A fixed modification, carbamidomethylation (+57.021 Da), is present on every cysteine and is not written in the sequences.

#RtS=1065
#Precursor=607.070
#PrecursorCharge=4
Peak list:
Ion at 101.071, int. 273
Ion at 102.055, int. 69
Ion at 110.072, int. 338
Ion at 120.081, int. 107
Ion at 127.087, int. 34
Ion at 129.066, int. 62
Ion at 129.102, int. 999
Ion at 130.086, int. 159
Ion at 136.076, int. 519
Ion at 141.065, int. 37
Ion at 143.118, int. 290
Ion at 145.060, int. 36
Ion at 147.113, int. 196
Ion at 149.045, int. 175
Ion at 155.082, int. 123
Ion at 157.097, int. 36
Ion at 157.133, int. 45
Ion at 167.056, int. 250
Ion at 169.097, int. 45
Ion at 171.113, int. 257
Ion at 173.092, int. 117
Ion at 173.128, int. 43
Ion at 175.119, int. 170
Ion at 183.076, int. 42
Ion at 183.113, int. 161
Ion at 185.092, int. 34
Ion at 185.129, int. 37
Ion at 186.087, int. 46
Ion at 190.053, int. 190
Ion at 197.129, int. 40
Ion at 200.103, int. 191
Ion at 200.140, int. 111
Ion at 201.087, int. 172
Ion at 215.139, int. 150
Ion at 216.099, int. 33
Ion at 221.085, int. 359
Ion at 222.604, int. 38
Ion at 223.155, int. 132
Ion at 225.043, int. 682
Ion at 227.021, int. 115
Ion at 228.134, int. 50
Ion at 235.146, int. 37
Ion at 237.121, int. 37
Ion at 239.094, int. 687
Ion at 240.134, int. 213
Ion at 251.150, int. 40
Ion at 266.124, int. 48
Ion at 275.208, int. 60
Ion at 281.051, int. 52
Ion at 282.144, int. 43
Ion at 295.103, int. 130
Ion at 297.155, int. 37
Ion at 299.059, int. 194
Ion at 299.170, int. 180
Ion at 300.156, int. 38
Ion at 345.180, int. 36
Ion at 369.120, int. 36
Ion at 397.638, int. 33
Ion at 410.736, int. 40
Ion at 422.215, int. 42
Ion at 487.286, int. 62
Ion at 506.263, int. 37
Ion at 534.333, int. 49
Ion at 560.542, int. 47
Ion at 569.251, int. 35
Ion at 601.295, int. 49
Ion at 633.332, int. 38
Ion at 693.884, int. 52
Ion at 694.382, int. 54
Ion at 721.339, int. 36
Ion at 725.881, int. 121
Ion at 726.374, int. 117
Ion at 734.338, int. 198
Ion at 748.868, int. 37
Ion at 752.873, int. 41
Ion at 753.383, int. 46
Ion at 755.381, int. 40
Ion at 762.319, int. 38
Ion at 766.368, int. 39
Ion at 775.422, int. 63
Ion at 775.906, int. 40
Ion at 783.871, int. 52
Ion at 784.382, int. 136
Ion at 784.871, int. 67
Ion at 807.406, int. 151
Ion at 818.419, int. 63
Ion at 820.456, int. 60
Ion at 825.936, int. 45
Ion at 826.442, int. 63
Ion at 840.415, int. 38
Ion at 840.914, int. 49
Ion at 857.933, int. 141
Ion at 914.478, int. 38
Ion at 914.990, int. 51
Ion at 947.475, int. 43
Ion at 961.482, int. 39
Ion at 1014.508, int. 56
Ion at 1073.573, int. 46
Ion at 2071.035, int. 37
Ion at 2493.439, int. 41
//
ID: VAQVAEITYGQKVM[Oxidation]EKETEKK
P(correct): 99%
Cleavages seen: 11 of 20
Source protein: Erlin-2 (ERLIN2, O94905)
Position in protein: 221-241
Species: Homo sapiens
Matched peaks: 147.113 y1, 275.208 y2, 633.332 y10++, 725.881 y12++, 807.406 y13++, 857.933 y14++, 914.478 y15++, 1014.508 y17++, 171.113 b2, 299.170 b3, 694.382 b13++, 129.102 y1-H2O, 130.086 y1-NH3, 487.286 y4-H2O, 693.884 y12-CH4SO++, 825.936 y14-CH4SO++, 282.144 b3-NH3, 143.118 a2, 300.156 VAE internal, 101.071 Imm-Q, 102.055 Imm-E, 136.076 Imm-Y, 826.442 y14-CH4SO++ 13C

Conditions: Origin (species): Homo sapiens. Sample details: material: primary fibroblasts; treatment: untreated control; extract: nuclear protein fraction; method: LC-MS/MS Q Exactive, data-dependent, label-free. Cleaved with trypsin. For these spectra the fragmentation method was HCD.